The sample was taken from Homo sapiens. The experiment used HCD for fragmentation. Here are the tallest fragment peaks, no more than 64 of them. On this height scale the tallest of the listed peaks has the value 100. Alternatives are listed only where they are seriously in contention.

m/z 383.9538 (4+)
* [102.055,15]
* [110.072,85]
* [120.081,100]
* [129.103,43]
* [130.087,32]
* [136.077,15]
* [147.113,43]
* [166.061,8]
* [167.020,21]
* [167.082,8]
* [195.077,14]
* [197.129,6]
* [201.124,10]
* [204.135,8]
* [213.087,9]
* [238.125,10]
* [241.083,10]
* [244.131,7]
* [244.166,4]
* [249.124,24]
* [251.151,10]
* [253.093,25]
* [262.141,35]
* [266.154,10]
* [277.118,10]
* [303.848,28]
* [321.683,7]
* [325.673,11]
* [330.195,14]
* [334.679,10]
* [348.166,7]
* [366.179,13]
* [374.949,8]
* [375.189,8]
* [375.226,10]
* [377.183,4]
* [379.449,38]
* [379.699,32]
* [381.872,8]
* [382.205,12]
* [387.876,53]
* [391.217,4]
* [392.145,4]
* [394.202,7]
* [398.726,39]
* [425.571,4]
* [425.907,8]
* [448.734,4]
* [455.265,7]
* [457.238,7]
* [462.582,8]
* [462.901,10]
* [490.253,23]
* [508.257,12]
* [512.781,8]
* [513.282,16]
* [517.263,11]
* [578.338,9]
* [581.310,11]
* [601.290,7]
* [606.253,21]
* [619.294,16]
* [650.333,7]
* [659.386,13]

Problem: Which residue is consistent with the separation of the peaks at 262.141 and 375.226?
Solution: The residue mass of leucine or isoleucine (L/I) is 113.084, which matches the gap of 113.085.

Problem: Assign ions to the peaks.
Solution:
ion	m/z
imm. H	110.07
y9+++	387.88
y1+	147.11
y1-H2O+	129.10
y6++	398.73
p-H2O++++	379.45
y2+	262.14
y1-NH3+	130.09
p-NH3++++	379.70
y7+++	303.85
int(HD)	253.09
b5-H2O+	606.25
int(QRID)	513.28
a1+	102.06
y5++	330.20
y5+	659.39
int(IHD)	366.18
y9++	581.31
b11+++	462.90
int(IH)	251.15
y6+++	266.15
y3+	375.23
b2-H2O+	241.08
y8++	512.78
y5-NH3++	321.68
y7++	455.27
y2-H2O+	244.13
y10+++	425.57

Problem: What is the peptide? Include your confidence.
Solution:
1. EEIHDLHQRIDK (0.99)

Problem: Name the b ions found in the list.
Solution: b11.

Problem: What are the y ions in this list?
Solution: y1, y2, y3, y5, y6, y7, y8, y9 and y10.